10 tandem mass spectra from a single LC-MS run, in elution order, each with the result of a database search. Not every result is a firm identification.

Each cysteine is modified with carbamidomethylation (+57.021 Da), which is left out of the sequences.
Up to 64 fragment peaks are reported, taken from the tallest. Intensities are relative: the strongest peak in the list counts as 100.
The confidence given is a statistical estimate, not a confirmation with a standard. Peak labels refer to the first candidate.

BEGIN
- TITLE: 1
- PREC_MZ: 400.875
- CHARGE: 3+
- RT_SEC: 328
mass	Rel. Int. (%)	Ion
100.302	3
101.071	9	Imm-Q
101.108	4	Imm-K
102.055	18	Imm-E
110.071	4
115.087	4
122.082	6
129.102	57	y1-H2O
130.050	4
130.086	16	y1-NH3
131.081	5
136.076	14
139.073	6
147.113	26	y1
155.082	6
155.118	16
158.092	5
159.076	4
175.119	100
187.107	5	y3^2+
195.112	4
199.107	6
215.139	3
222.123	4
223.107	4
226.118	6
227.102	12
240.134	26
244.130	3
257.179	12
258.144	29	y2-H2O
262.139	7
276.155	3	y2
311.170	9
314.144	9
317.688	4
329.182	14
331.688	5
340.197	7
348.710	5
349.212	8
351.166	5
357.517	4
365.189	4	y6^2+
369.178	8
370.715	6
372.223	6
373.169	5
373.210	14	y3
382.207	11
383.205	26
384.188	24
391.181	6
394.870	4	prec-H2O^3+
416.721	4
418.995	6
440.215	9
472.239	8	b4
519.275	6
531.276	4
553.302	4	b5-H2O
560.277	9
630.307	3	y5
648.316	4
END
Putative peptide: LDDKVEQPEK (0.75)

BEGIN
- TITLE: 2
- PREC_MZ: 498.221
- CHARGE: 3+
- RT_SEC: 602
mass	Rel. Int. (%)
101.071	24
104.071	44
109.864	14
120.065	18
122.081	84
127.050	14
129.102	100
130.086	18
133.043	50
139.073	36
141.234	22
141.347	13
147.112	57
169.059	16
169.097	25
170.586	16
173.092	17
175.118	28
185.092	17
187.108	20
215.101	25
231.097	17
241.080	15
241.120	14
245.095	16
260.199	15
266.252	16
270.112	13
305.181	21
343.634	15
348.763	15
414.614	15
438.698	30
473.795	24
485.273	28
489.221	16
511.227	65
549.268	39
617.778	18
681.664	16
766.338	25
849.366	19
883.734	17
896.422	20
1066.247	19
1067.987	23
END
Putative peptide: unidentified

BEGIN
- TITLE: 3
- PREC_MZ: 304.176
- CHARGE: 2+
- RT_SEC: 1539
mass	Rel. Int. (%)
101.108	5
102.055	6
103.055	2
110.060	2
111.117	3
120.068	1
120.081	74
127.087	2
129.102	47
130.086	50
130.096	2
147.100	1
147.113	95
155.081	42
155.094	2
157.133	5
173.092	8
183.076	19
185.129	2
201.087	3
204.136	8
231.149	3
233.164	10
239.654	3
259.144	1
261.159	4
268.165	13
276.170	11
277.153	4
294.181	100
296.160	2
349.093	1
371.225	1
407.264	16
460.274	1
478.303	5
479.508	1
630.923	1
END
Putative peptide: no peptide assigned

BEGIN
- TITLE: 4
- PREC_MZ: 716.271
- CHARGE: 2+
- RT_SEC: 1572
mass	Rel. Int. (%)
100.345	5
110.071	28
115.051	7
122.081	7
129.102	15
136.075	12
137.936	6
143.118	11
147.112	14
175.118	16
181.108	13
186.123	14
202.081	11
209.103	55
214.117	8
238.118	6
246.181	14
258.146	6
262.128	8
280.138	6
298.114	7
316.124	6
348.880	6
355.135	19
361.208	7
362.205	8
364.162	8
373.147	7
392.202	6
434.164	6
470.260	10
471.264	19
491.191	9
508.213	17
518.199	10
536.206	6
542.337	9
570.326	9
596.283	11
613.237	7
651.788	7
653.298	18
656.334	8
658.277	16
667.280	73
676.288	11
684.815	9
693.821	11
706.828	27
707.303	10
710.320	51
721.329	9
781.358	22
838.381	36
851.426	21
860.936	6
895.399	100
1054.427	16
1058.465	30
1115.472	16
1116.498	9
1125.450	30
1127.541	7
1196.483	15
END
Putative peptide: none found
Several fragments fit a peptide of similar m/z: SGGGGGYGGAGGGGGYSR, charge 2, m/z 715.81; its peaks: y1 175.118, b3 202.081, b5 316.124, b6 373.147, y6 596.283, y7 653.298, y8 710.320, y9 781.358, y10 838.381, y11 895.399, y12 1058.465

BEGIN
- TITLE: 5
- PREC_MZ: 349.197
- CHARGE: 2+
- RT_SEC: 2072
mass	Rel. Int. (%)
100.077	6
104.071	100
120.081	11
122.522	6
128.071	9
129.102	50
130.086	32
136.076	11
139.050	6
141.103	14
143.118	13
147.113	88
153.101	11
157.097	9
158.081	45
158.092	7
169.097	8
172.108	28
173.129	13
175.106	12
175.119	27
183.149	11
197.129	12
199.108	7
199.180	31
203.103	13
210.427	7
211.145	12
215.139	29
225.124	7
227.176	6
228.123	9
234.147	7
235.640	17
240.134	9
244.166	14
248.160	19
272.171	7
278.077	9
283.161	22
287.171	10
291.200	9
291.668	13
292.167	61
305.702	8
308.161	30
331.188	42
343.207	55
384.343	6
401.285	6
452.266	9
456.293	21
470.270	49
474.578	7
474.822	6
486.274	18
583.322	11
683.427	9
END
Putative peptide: no peptide assigned

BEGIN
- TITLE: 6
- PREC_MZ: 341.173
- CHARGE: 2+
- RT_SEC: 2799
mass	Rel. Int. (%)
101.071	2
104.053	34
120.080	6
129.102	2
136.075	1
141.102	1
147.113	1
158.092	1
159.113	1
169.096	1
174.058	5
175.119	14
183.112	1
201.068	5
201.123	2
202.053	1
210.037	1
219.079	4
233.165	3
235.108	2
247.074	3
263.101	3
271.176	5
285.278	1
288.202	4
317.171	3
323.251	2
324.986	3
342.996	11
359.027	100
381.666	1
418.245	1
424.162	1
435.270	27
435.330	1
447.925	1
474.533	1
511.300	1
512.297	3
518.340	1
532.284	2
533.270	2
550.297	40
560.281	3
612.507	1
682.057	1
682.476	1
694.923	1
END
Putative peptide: unknown

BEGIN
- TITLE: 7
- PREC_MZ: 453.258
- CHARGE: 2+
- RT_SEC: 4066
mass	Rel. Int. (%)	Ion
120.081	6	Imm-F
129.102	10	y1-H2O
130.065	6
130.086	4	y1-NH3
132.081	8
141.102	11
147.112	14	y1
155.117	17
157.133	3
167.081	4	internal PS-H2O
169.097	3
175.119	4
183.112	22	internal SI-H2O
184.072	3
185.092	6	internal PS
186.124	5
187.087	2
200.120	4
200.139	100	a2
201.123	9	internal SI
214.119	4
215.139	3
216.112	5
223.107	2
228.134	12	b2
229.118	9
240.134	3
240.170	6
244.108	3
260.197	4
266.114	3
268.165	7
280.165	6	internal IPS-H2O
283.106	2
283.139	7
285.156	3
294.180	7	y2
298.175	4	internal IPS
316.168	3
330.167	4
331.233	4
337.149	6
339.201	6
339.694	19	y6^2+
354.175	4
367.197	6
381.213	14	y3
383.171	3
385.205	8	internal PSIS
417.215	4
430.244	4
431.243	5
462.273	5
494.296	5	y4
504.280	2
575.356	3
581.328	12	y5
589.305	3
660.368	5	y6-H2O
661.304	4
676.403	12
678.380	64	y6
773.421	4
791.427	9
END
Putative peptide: NIPSISFK (0.98)
Formula: C42H68N10O12
Theoretical neutral mass: 904.5018 Da
Intensity explained: 60%
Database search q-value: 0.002
Order not shown by the fragments: N1-I2
Likely co-fragmented peptide: LDTLMALK, charge 2, m/z 452.76; its peaks: b2 229.118, y2 260.197, b3 330.167, y3 331.233, y4 462.273, y5 575.356, y6 676.403, y7 791.427

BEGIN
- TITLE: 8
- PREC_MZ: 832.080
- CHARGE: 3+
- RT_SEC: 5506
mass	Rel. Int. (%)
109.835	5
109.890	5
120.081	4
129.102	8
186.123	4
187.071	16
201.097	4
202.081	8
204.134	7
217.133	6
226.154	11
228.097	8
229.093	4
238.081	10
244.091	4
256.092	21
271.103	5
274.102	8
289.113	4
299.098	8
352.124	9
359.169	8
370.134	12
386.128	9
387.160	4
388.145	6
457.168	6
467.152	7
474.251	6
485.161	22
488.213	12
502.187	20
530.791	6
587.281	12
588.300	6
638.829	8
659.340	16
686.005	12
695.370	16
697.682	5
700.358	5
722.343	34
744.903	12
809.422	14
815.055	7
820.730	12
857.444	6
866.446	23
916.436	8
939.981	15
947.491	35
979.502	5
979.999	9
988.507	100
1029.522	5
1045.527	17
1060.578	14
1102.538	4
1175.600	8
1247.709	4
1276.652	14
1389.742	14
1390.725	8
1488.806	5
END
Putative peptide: none found

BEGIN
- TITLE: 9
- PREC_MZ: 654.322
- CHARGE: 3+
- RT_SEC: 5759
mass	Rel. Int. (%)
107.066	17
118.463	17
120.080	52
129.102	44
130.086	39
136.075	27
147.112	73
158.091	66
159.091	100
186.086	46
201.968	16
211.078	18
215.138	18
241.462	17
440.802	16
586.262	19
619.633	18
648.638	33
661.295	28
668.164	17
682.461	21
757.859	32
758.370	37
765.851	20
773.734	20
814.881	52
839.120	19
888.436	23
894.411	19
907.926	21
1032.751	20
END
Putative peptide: no confident match

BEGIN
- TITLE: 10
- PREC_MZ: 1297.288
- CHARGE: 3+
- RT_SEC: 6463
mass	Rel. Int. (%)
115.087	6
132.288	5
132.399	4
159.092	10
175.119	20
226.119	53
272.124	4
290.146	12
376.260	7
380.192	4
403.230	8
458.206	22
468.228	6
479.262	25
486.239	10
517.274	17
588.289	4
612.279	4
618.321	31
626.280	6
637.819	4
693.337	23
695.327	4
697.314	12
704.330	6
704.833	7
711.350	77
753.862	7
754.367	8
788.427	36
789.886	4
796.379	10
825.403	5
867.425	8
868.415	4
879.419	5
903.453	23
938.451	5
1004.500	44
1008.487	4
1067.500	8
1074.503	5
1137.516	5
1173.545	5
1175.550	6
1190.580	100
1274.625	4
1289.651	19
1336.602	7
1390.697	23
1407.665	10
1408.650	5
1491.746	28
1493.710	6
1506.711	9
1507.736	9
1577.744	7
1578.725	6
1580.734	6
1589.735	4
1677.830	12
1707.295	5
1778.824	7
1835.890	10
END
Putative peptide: unknown
Several fragments fit a peptide of similar m/z: MTPQPGVPAEEAGAAVAAESSTGTWTTVWTDGLTNLDR, charge 3, m/z 1296.62; its peaks: y1 175.119, y2 290.146, y3 403.230, b4 458.206, y4 517.274, b6 612.279, y5 618.321, b7 711.350, y7 788.427, y8 903.453, y9 1004.500, b10 1008.487, y10 1190.580, y11 1289.651, y12 1390.697, b15 1407.665, y13 1491.746, y14 1677.830, y16 1835.890

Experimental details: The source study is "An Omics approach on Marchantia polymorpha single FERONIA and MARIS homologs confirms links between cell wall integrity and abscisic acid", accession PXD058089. The sample was sourced from Marchantia polymorpha. The sample: run type: fraction series; material: thallus with rhizoids; pooled conditions: Tak-1, Tak-2, Mpfer-1, Mpmri-1; extract: strong cation exchange fractionation; fraction: SCX fraction 6. The protease here was trypsin. Instrument: Q Exactive Plus; fragmentation: HCD.